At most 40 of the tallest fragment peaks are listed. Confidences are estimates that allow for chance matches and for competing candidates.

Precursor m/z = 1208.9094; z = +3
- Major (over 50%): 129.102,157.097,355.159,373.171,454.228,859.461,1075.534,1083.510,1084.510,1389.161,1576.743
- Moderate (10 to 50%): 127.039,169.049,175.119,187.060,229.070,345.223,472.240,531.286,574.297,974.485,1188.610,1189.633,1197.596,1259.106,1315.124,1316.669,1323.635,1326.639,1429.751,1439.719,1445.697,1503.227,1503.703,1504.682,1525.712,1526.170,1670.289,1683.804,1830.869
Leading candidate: GVESVFDIMEMEDEERNALLQLTDSQIADVAR as its M+1 isotope
Confidence in the match: 0.90
Mods: none | Intensity explained: 59% | Source protein: U5 small nuclear ribonucleoprotein 200 kDa helicase (SNRNP200, O75643) | Protein positions: 1978-2009 | Taxon: Homo sapiens | Order not shown by the fragments: G1-V2, E3-S4, F6-D7, M11-L19, S25-I27, A28-D29, V30-A31
Fragment ions: 129.102 -> a2, 157.097 -> b2, 175.119 -> y1, 345.223 -> y3, 355.159 -> b4-H2O, 373.171 -> b4, 454.228 -> b5-H2O, 472.240 -> b5, 531.286 -> y5, 859.461 -> y8, 974.485 -> y9, 1075.534 -> y10, 1188.610 -> y11, 1259.106 -> y22^2, 1315.124 -> y23-NH3^2, 1316.669 -> y12, 1323.635 -> y23^2, 1389.161 -> y24^2, 1429.751 -> y13, 1445.697 -> y25^2, 1576.743 -> y27^2

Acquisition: The specimen is from Homo sapiens. Experimental condition: strain: HEK293; material: cells; method: affinity purification LC-MS/MS, Q Exactive. The enzyme used for digestion was trypsin. Frag. method: HCD.